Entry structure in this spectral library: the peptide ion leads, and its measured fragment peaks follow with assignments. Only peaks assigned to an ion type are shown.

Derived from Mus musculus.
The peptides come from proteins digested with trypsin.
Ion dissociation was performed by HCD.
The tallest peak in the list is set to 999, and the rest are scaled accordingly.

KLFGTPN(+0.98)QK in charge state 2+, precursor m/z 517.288
101.071(59) (imm Q)
101.107(83) (a1)
120.081(63) (imm F)
129.102(999) (y1-H2O)
130.086(114) (y1-NH3)
147.113(165) (y1)
213.087(34) (int PN(+0.98))
214.191(27) (a2)
224.176(64) (b2-H2O)
225.160(33) (b2-NH3)
233.165(18) (int LF-CO)
242.186(68) (b2)
257.161(187) (y2-H2O)
258.145(296) (y2-NH3)
261.160(17) (int LF)
275.171(308) (y2)
306.145(30) (int FGT)
341.146(66) (int PN(+0.98)Q)
371.244(31) (b3-H2O)
389.254(38) (b3)
390.198(39) (y3)
419.229(19) (int LFGT)
469.241(74) (y4-H2O)
470.222(33) (y4-NH3)
487.251(327) (y4)
519.329(18) (a5)
529.313(39) (b5-H2O)
547.324(71) (b5)
588.299(27) (y5)
627.314(22) (y6-H2O)
645.320(75) (y6)
741.396(31) (b7-H2O)
759.404(115) (b7)
774.378(50) (y7-H2O)
792.389(213) (y7)
887.461(41) (b8)
905.473(98) (y8)
Estimated confidence: 99%

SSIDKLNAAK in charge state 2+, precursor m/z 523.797
129.103(562) (y1-H2O)
130.087(342) (y1-NH3)
147.077(451) (a2)
147.113(507) (y1)
175.072(405) (b2)
200.140(43) (y2-H2O)
201.124(94) (y2-NH3)
216.135(61) (int DK-CO)
218.151(215) (y2)
229.119(63) (int ID)
244.130(141) (int DK)
270.146(196) (b3-H2O)
289.188(95) (y3)
299.172(69) (int LNA)
316.151(39) (int SID)
322.709(50) (y6++)
357.215(43) (int IDK)
380.223(107) (y7++)
403.184(78) (b4)
403.231(205) (y4)
436.765(275) (y8++)
480.283(223) (y9++)
514.792(91) (parent-H2O++)
516.316(338) (y5)
626.354(76) (b6-H2O)
644.365(85) (b6)
644.412(369) (y6)
741.428(61) (y7-H2O)
742.412(112) (y7-NH3)
758.407(86) (b7)
759.439(999) (y7)
829.445(150) (b8)
872.524(312) (y8)
900.482(64) (b9)
959.555(44) (y9)
Estimated confidence: 99%